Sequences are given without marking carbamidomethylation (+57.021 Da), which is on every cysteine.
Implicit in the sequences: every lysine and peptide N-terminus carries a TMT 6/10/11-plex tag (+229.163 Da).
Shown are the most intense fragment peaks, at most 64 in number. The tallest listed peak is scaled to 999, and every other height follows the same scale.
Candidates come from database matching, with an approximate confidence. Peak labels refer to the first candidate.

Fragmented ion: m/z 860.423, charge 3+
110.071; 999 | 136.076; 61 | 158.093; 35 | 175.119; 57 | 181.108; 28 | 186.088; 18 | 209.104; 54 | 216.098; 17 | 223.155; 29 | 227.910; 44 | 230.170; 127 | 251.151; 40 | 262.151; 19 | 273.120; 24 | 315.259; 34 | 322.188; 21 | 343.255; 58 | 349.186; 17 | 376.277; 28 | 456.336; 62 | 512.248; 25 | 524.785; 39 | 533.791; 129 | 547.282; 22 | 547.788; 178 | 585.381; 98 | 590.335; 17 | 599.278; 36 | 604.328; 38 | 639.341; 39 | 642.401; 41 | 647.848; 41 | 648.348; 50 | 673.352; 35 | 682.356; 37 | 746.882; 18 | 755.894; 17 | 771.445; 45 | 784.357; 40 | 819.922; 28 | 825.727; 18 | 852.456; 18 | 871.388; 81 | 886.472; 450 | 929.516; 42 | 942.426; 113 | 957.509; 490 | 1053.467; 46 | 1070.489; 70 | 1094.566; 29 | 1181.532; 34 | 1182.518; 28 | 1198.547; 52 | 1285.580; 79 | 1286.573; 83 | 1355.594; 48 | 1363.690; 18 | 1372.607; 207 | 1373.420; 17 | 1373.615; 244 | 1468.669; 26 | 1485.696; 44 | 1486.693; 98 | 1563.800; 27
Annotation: 175.12 is y1 +R | 262.15 is y2 +S | 349.19 is y3 +S | 512.25 is y4 +Y | 599.28 is y5 +S | 784.36 is y7 +GQ | 871.39 is y8 +S | 942.43 is y9 +A | 1070.49 is y10 +Q | 1198.55 is y11 +Q | 1285.58 is y12 +S | 1372.61 is y13 +S | 1485.70 is y14 +L | 343.26 is b1 +L | 456.34 is b2 +L | 585.38 is b3 +E | 642.40 is b4 +G | 771.45 is b5 +E | 886.47 is b6 +D | 957.51 is b7 +A | 1094.57 is b8 +H | 547.79 is b8 2+ | 604.33 is b9 2+ +L | 647.85 is b10 2+ +S | 158.09 is y1-NH3 | 1053.47 is y10-NH3 | 1181.53 is y11-NH3 | 1355.59 is y13-NH3 | 1468.67 is y14-NH3 | 1363.69 is b11-H2O | 682.36 is b11-H2O 2+ | 746.88 is b12-NH3 2+ | 315.26 is a1 | 929.52 is a7 | 181.11 is int AH-CO | 186.09 is int GQ | 209.10 is int AH | 216.10 is int SQ | 223.16 is int HL-CO | 251.15 is int HL | 273.12 is int SGQ | 322.19 is int AHL | 110.07 is Imm-H | 136.08 is Imm-Y | 230.17 is cleaved tag | 648.35 is b10 2+ M+1 | 1286.57 is y12 M+1 | 1373.62 is y13 M+1
Top candidate: LLEGEDAHLSSQQASGQSYSSR
Probability correct: 0.99
Other candidates: none
Molecular formula: C104[13C]4H172N31[15N]O41 | Theoretical neutral mass: 2578.2462 Da | Explained intensity: 88% | Bond coverage: 20 of 21 | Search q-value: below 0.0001 | From protein: Keratin, type I cytoskeletal 16 (KRT16, P08779) | Protein positions: 420-441

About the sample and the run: The specimen is from Homo sapiens. Conditions of this sample: strain: HEK293; material: cell lysate; treatment: anti-myc co-immunoprecipitation (PMP22 bait); extract: anti-myc immunoprecipitate; method: TMT 6-plex, MudPIT LC-MS/MS. Proteolysis was carried out with trypsin. MS2 fragmentation method: HCD.